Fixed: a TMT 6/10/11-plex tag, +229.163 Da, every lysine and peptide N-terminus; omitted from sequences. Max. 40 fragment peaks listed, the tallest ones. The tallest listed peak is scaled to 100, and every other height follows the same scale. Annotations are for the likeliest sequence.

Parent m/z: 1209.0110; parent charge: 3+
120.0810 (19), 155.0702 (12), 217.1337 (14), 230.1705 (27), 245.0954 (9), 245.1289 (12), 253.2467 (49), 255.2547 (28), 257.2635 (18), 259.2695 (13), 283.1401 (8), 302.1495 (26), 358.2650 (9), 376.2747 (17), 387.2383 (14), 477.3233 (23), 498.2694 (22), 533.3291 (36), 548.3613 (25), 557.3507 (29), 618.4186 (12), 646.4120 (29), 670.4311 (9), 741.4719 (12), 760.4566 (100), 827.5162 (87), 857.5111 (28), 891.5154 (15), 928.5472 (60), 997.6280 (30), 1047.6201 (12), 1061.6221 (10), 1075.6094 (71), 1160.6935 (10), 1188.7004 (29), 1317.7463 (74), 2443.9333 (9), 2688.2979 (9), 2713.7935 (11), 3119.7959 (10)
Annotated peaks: y1 +K at 376.2747, y2 +T at 477.3233, y3 +A at 548.3613, y6 +PM[Oxidation]V at 891.5154, y8 +GL at 1061.6221, b3 +GVF at 533.3291, b4 +I at 646.4120, b5 +N at 760.4566, b6 +P at 857.5111, b7 +A at 928.5472, b8 +F at 1075.6094, b9 +I at 1188.7004, b10 +E at 1317.7463, y6-CH4SO at 827.5162, y8-CH4SO at 997.6280, y9-CH4SO at 1160.6935, a2 at 358.2650, a4 at 618.4186, a8 at 1047.6201, int. PF-CO at 217.1337, int. PM[Oxidation] at 245.0954, int. PF at 245.1289, int. NPA at 283.1401, int. PFG at 302.1495, Imm-F at 120.0810, whole tag at 230.1705
Interpretation: GVFINPAFIEPFGLTLIEAAAYGLPM[Oxidation]VATK (90%)
Modified residues: oxidation on M26
Error: +0.8 ppm
Cleavages seen: 13 of 29
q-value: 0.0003
From protein: Sucrose-phosphate synthase (KIW84_041248, A0A9D4X7K4)
Protein positions: 576-605
Protein's organism: Pisum sativum
Stretches of unproven order: G1-F3, P11-Y22, G23-L24, P25-V27

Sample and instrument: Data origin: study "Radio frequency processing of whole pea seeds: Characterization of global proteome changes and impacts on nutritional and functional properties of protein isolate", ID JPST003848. Organism of origin: Lathyrus oleraceus subsp. oleraceus. The sample: material: seed protein isolate. Digest: trypsin. For these measurements the instrument was Q Exactive.